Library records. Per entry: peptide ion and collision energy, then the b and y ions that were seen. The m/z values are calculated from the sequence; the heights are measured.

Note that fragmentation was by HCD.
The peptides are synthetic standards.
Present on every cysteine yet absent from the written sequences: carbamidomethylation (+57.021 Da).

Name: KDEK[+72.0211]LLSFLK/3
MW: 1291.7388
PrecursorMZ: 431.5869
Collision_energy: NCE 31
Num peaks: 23
147.113 37 y1
204.136 2 y3 2+
244.129 22 b2
247.652 3 y4 2+
260.197 33 y2
287.148 13 b4 2+
304.194 8 y5 2+
360.736 2 y6 2+
373.172 8 b3
400.232 1 b6 2+
407.265 21 y3
443.748 4 b7 2+
460.794 1 y7 2+
494.297 100 y4
517.282 1 b8 2+
573.288 76 b4
607.381 70 y5
686.372 55 b5
720.465 8 y6
799.456 5 b6
886.488 1 b7
920.582 1 y7
1033.556 1 b8

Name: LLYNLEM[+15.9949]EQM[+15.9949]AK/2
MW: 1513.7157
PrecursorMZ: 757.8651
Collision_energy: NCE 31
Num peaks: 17
147.113 45 y1
218.150 100 y2
227.175 73 b2
365.185 24 y3
390.239 6 b3
449.686 1 y7 2+
493.244 8 y4
504.282 13 b4
506.228 7 y8 2+
622.286 16 y5
644.781 11 y10 2+
769.322 13 y6
898.365 32 y7
1011.449 11 y8
1022.486 2 b8
1125.491 15 y9
1288.555 17 y10

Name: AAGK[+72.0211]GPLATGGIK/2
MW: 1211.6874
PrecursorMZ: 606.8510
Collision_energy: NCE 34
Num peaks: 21
143.081 15 b2
147.113 7 y1
200.103 4 b3
260.197 2 y2
317.218 2 y3
374.240 7 y4
378.734 4 y8 2+
400.219 5 b4
457.241 3 b5
475.287 14 y5
507.303 4 y10 2+
535.814 2 y11 2+
546.325 17 y6
554.293 2 b6
571.332 1 y12 2+
659.409 5 y7
667.377 3 b7
756.461 36 y8
813.483 100 y9
1013.599 4 y10
1070.620 13 y11